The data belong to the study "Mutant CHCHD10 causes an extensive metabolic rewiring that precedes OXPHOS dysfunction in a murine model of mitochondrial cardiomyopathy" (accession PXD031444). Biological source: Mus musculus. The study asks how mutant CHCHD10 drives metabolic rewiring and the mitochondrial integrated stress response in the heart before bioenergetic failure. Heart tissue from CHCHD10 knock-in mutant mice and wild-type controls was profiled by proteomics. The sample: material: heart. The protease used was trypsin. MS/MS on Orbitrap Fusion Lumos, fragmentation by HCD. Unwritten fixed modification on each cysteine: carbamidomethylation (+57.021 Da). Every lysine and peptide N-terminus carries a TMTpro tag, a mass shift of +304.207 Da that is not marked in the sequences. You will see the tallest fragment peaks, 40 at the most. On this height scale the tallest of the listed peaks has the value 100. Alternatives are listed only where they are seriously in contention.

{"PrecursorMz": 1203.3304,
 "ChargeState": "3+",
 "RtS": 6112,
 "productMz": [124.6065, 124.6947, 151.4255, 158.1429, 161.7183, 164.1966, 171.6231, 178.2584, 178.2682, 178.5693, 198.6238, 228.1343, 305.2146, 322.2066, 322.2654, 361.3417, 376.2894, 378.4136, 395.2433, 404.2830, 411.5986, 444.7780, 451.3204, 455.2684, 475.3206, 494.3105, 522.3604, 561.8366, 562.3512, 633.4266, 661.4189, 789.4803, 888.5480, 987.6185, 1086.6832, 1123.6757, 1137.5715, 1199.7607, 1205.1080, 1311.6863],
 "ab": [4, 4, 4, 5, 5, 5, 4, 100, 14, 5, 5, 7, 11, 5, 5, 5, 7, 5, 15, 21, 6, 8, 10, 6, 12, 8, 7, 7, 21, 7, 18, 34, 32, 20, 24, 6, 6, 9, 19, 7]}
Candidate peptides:
1. VASVQVVVIPCGITNALSEEDREALMAK (probable, 90%)
Modifications: only the fixed ones
Chemical formula: C144[13C]14H269N37[15N]4O49S2
Calculated monoisotopic mass: 3606.9610 Da
Precursor mass error: +2.3 ppm
Intensity explained: 53%
Bond coverage: 12 of 27
Species: Mus musculus
Stretches of unproven order: P10-D21, R22-M26
Peak assignments: b5+ 789.48; b6+ 888.55; b8+ 1086.68; b1+ 404.28; b3+ 562.35; b7+ 987.62; y19++ 1205.11; b4+ 661.42; b2+ 475.32; cleaved tag 305.21; y1+ 451.32; b9+ 1199.76; y2+ 522.36; y7++ 561.84; int. VQ 228.13; a4+ 633.43; a1+ 376.29